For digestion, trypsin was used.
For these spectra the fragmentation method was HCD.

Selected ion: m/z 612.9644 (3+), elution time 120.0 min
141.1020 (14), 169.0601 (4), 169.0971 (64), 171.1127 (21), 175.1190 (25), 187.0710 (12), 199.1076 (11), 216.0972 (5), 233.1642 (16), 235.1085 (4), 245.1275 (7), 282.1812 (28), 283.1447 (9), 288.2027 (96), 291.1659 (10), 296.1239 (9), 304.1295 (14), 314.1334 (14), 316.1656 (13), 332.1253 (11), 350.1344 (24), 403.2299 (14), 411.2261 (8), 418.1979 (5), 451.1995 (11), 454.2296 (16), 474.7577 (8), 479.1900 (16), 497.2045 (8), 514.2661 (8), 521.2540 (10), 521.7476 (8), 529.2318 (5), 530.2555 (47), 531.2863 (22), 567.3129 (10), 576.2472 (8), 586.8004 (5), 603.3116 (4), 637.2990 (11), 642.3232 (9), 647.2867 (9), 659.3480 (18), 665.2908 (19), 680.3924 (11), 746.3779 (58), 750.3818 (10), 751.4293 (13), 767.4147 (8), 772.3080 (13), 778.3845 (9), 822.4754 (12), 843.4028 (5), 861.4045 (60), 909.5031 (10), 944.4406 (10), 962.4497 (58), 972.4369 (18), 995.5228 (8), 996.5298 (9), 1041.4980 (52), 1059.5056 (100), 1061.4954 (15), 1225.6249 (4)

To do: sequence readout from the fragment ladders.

The precursor ion (m/z 612.9644, charge 3+) has a neutral mass of 1835.871 Da.

y series, read from the C-terminus, starting from water plus a proton (19.018):
y1 175.1190: +156.1012 = R
y2 288.2027: +113.0837 = L/I
y3 403.2299: +115.0272 = D
y4 531.2863: +128.0564 = Q
y5 659.3480: +128.0617 = Q
y6 746.3779: +87.0299 = S
y7 861.4045: +115.0266 = D
y8 962.4497: +101.0452 = T
y9 1059.5056: +97.0559 = P
From the final y ion to the full peptide (MH+): 777.37 = an unresolved gap

The b series goes from the N-terminus, and its starting value is a proton (1.007):
b(n) 187.0710: +186.0637 = maybe W, or A + D, or E + G; order not shown
b(n) 350.1344: +163.0634 = Y
b(n) 497.2045: +147.0701 = F
b(n) 665.2908: +168.0863 = maybe A + P; order not shown
b(n) 778.3845: +113.0937 = L/I

What the steps support is <gap 186.0637>YF<gap 168.0863>LPTDSQQDLR; they leave the rest open. Any L could be I.

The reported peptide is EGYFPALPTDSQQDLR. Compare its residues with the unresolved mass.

Gap 186.0637 -> EG (186.064)
Gap 168.0863 -> PA (168.090)
Whole peptide: calculated 1835.869 Da, measured 1835.871.

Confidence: secure, 99%
Peaks accounted for:
1059.5056: y9
288.2027: y2
169.0971: PA internal
861.4045: y7
746.3779: y6
962.4497: y8
1041.4980: y9-18
530.2555: y9^2
282.1812: PAL internal
175.1190: y1
350.1344: b3
531.2863: y4
171.1127: PT-28 internal
665.2908: b6
659.3480: y5
479.1900: b4-18
141.1020: PA-28 internal
314.1334: PTD internal
403.2299: y3
316.1656: FPA internal
187.0710: b2
199.1076: PT internal
637.2990: a6
332.1253: b3-18
521.2540: y9-18^2
750.3818: a7
944.4406: y8-18
642.3232: y5-17
778.3845: b7
296.1239: PTD-18 internal
647.2867: b6-18
497.2045: b4
521.7476: y9-17^2
514.2661: y4-17
576.2472: b5-18
245.1275: FP internal
843.4028: y7-18
216.0972: SQ internal
586.8004: y10^2
169.0601: b2-18
1225.6249: y11-18